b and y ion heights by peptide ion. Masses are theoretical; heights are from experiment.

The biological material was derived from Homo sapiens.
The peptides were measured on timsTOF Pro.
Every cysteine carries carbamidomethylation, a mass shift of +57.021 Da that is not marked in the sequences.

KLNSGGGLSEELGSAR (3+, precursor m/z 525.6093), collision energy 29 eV
333.1881=416 [y3+]  390.2096=528 [y4+]  500.2827=1000 [b5+]  503.2936=848 [y5+]
557.3042=46 [b6+]  614.3256=518 [b7+]  632.3362=837 [y6+]  727.4097=487 [b8+]
761.3788=416 [y7+]  814.4418=381 [b9+]  848.4108=335 [y8+]  943.4843=284 [b10+]
1072.5270=198 [b11+]

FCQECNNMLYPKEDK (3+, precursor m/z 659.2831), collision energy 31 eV
262.1397=475 [y2+]  308.1064=421 [b2+]  390.2003=493 [y6++]  391.1823=511 [y3+]
436.1649=312 [b3+]  519.2773=357 [y4+]  565.2075=398 [b4+]  569.2841=276 [y9++]
616.3301=1000 [y5+]  626.3055=471 [y10++]  706.3209=290 [y11++]  770.8422=837 [y12++]
779.3934=778 [y6+]  834.8715=394 [y13++]  839.2811=50 [b6+]  892.4775=267 [y7+]
914.8868=443 [y14++]  915.3682=443 [b14++]  953.3240=122 [b7+]  1023.5179=190 [y8+]
1084.3645=217 [b8+]

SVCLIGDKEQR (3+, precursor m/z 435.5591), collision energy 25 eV
280.6612=357 [y4++]  303.1775=203 [y2+]  338.1747=181 [y5++]  347.1384=259 [b3+]
366.6854=223 [y6++]  423.2274=376 [y7++]  432.2201=271 [y3+]  479.7694=546 [y8++]
559.7848=436 [y9++]  560.3151=283 [y4+]  675.3420=165 [y5+]  732.3635=1000 [y6+]
845.4476=637 [y7+]  958.5316=153 [y8+]

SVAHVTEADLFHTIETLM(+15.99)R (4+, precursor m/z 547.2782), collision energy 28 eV
362.6848=417 [b7++]  395.2037=525 [b4+]  398.2034=755 [b8++]  435.2384=640 [y3+]
494.2722=432 [b5+]  508.7633=619 [y8++]  536.2861=748 [y4+]  582.2975=568 [y9++]
595.3198=410 [b6+]  638.8395=712 [y10++]  665.3287=813 [y5+]  696.3530=734 [y11++]
704.8464=439 [b13++]  724.3624=453 [b7+]  731.8716=611 [y12++]  778.4128=331 [y6+]
795.3995=309 [b8+]  796.3929=496 [y13++]  879.4604=425 [y7+]  932.9756=1000 [b17++]
1016.5193=770 [y8+]  1023.5106=396 [b10+]

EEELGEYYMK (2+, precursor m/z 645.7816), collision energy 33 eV
388.1350=610 [b3+]  441.2166=1000 [y3+]  604.2800=463 [y4+]  733.3225=358 [y5+]
790.3440=496 [y6+]  903.4280=902 [y7+]  1032.4707=780 [y8+]